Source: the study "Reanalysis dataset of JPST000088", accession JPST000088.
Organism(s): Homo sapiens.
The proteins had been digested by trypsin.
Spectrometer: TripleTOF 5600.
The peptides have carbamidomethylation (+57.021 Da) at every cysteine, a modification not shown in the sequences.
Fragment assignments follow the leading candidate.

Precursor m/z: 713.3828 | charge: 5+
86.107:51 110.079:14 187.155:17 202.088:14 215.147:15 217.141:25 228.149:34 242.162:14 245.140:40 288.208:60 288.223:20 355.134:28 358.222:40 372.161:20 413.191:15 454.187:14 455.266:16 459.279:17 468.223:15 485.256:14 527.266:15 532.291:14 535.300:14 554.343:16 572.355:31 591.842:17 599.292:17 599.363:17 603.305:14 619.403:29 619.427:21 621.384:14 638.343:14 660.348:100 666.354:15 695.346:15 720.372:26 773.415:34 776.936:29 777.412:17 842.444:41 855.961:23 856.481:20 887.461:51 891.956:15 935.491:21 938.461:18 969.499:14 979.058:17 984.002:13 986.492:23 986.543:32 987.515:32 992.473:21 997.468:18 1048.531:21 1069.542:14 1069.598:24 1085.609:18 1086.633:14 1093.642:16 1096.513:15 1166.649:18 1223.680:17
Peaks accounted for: y2 (288.208), int GCHV (454.187), int NLNL (455.266), y9-NH3²⁺ (485.256), b5-H2O (554.343), b5 (572.355), int PFIIQ (599.363), y5 (603.305), y6 (660.348), y13²⁺ (720.372), y7 (773.415), y8 (887.461), y9-NH3 (969.499), y9 (986.543), y20²⁺ (1048.531), y10 (1085.609)
Leading candidate: LTPFIIQENLNLALNSASAIGCHVVNIGAEDLR, probability 0.90
Modified residues: only the fixed ones; Calculated mass: 3561.8614 Da; Cleavages seen: 10 of 32; From protein: Plastin-3 (PLS3, P13797); Position in protein: 188-220; Protein's organism: Homo sapiens; Precursor neutral mass: 3561.878 Da; Order not shown by the fragments: L1-I5, I6-A13, L14-I20, G21-H23, A29-D31, L32-R33